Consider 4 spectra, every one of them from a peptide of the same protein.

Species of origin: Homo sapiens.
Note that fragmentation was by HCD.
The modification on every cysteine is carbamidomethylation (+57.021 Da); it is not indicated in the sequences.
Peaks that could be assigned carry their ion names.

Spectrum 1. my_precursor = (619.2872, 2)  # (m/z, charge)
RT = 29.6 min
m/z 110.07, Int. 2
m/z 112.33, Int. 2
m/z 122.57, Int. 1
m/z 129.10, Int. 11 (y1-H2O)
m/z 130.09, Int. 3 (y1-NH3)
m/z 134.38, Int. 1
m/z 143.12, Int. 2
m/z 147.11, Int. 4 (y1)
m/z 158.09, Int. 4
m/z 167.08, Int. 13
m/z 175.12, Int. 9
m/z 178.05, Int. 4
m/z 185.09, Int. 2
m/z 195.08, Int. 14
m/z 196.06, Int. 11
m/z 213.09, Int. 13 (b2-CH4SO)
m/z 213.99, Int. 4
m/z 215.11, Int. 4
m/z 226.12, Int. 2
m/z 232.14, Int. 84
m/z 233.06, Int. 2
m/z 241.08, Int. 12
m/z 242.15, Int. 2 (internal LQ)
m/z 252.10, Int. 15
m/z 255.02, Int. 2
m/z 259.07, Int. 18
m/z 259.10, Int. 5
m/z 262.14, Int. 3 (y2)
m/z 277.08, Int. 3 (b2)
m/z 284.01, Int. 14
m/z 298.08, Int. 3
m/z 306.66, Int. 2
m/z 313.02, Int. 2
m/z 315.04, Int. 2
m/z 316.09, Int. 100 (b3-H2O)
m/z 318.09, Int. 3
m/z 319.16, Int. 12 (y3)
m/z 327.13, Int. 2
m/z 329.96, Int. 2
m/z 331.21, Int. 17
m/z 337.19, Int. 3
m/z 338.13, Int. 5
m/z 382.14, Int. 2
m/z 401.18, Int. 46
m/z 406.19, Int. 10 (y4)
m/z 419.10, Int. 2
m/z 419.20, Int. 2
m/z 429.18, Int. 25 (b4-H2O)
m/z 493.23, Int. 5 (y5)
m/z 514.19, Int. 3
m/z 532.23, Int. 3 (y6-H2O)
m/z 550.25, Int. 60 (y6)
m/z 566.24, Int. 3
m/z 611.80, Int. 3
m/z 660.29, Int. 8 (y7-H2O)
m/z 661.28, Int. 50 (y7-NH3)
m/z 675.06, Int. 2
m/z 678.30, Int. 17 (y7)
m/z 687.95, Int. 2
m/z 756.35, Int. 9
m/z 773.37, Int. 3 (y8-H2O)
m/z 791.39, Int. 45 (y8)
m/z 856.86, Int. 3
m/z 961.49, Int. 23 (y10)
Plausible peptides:
1) EM(ox)GLLQGSSGDK - 0.99

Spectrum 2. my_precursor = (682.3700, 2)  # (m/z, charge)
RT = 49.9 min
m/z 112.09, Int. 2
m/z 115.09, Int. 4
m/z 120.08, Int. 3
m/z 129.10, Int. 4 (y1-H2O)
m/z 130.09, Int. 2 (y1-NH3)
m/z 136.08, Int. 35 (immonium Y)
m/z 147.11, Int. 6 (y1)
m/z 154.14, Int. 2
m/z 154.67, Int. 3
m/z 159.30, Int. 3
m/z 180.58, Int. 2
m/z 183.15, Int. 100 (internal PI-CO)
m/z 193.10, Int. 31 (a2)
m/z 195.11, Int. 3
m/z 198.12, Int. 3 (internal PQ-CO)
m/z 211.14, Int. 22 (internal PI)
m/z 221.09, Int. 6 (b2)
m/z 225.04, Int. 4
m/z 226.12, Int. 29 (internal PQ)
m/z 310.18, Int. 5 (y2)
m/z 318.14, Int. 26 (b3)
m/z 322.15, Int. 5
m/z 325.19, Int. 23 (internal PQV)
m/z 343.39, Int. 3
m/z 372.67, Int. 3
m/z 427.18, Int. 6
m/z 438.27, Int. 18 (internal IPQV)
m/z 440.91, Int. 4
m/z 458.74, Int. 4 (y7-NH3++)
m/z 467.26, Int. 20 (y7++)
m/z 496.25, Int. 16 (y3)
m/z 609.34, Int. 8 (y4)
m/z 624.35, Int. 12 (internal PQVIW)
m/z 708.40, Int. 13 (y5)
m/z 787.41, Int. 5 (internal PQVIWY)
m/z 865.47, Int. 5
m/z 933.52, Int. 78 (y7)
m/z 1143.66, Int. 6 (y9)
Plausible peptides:
1) GYPIPQVIWYK - 0.99

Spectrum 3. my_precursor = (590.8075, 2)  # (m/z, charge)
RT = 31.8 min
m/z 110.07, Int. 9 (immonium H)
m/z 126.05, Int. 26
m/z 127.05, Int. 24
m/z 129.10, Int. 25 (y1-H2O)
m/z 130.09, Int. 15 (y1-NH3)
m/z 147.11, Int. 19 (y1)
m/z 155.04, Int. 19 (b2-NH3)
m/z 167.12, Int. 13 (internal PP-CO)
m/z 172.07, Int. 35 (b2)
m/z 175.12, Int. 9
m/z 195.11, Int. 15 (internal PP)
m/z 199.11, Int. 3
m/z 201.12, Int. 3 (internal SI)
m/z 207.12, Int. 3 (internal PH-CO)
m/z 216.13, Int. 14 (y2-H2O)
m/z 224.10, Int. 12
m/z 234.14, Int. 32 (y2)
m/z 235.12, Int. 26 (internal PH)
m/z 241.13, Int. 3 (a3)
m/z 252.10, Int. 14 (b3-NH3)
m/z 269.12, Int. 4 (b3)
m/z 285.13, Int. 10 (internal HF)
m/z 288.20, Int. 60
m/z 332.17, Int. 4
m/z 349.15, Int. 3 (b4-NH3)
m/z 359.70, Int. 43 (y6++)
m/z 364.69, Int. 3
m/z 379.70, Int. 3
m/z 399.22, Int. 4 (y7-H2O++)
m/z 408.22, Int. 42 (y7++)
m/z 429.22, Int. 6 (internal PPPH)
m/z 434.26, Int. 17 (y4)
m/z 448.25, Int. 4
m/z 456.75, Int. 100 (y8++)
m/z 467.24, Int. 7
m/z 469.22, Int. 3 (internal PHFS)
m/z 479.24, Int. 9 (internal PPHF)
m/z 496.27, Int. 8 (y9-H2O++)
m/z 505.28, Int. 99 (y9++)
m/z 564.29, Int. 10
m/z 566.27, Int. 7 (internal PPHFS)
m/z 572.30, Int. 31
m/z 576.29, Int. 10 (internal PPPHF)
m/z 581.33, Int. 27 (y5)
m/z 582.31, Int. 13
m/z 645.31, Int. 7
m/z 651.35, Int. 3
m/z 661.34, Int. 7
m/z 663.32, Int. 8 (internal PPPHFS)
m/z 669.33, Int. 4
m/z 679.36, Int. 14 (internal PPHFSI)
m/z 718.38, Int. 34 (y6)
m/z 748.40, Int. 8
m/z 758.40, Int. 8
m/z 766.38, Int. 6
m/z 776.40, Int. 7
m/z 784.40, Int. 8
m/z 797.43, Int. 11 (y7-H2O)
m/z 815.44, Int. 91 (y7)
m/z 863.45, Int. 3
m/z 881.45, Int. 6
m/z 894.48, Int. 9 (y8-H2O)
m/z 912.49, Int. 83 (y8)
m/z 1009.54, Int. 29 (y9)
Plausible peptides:
1) GNPPPHFSISK - 0.99

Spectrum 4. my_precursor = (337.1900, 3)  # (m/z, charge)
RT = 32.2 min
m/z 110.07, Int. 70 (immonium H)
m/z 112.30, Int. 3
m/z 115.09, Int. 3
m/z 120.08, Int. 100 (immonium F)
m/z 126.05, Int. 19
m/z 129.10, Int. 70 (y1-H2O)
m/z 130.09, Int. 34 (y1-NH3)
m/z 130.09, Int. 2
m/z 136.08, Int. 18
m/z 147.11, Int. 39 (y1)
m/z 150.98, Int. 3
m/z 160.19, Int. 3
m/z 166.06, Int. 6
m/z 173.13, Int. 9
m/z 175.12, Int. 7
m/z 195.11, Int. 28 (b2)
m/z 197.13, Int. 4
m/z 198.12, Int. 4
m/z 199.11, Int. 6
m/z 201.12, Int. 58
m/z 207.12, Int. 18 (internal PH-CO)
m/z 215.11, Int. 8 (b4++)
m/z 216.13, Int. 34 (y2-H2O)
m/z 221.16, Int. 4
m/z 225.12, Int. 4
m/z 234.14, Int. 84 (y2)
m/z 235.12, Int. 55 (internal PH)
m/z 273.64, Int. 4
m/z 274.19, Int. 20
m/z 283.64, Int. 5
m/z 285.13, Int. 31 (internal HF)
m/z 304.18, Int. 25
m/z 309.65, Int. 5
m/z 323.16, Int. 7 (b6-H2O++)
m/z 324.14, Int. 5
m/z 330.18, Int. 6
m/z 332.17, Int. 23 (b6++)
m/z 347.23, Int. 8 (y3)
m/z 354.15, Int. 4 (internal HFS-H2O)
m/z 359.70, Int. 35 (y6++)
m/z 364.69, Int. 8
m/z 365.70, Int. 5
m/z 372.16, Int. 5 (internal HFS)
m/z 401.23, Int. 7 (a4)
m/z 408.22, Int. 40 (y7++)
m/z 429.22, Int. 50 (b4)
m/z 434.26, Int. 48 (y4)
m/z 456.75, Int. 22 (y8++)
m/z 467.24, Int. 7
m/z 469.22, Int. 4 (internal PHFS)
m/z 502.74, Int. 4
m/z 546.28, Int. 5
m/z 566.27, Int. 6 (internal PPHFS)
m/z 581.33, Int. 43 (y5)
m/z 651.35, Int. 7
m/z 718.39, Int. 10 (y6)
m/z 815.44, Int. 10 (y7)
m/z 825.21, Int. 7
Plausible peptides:
1) PPPHFSISK - 0.90

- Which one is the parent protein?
  Cell surface glycoprotein MUC18 (MCAM, P43121).

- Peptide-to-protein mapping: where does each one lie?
  GYPIPQVIWYK (166-176), GNPPPHFSISK (276-286), PPPHFSISK (278-286), EMGLLQGSSGDK (620-631).

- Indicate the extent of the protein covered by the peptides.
  Out of 646 residues, 34; that is 5%.